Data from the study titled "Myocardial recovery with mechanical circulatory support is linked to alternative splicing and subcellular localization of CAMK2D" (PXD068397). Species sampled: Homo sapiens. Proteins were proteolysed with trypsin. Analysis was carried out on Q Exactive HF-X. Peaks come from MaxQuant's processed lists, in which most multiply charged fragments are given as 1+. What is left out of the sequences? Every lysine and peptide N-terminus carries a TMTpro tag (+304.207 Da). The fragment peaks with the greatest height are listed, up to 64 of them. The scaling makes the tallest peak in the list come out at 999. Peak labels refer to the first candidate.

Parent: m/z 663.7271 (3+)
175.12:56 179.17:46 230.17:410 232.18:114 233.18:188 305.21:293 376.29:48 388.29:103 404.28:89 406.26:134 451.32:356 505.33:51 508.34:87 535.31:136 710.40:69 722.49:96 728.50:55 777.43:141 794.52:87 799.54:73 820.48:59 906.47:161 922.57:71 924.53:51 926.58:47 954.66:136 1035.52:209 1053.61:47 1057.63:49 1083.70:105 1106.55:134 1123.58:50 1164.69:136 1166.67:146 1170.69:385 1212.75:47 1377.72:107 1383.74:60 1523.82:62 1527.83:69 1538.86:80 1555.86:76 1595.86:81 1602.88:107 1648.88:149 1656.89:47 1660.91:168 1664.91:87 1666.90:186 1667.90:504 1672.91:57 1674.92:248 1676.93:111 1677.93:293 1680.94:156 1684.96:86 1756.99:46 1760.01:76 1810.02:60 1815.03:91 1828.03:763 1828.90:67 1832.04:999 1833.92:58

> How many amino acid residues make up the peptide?
Peptide length = 9 residues.

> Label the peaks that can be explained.
| m/z | ion |
|---|---|
| 305.21 | intact tag |
| 406.26 | b1 |
| 451.32 | y1 |
| 535.31 | b2 |
| 777.43 | b4 |
| 906.47 | b5 |
| 954.66 | y3 |
| 1035.52 | b6 |
| 1083.70 | y4 |
| 1106.55 | b7 |
| 1212.75 | y5 |
| 1538.86 | b8 |

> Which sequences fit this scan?
1) TEELEEAKK, 99%

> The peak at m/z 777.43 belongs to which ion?
The ion b4 accounts for m/z 777.43: the first 4 residues (TEEL), charge 1+.